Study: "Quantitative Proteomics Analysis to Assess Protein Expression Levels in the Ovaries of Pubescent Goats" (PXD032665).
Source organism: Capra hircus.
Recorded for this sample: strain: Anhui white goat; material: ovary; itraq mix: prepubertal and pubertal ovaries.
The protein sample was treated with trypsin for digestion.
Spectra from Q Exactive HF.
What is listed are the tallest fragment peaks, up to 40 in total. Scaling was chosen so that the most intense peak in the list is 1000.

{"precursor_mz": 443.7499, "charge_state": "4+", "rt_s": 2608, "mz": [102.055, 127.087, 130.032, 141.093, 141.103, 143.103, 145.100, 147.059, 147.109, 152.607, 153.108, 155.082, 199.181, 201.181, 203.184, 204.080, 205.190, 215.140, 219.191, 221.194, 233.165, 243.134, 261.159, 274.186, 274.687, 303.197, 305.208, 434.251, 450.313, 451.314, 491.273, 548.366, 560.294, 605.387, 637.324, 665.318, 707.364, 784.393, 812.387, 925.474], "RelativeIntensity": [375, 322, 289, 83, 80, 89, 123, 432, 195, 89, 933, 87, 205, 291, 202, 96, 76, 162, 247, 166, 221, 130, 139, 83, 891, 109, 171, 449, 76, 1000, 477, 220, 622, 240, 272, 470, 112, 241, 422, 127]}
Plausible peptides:
- (+304.21)-EGC(+71.04)FLLEGPK(+304.21), 0.90
Modified residues: an iTRAQ 8-plex tag on the N-terminus, propionamide on C3 and an iTRAQ 8-plex tag on K10
Calculated monoisotopic mass: 1770.9800 Da
Share of listed intensity explained: 58%
Backbone bonds with an ion: 8 of 9
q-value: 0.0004
Order not shown by the fragments: L6-E7
Fragment matches:
- y1, 451.314
- y2, 548.366
- y2^2, 274.687
- y3, 605.387
- y3^2, 303.197
- b1, 434.251
- b2, 491.273
- b3, 665.318
- b4, 812.387
- b5, 925.474
- a3, 637.324
- a4, 784.393
- int(GP-28), 127.087
- int(GP), 155.082
- int(FL-28), 233.165
- int(LE), 243.134
- int(FL), 261.159
- imm(E), 102.055
- intact tag, 305.208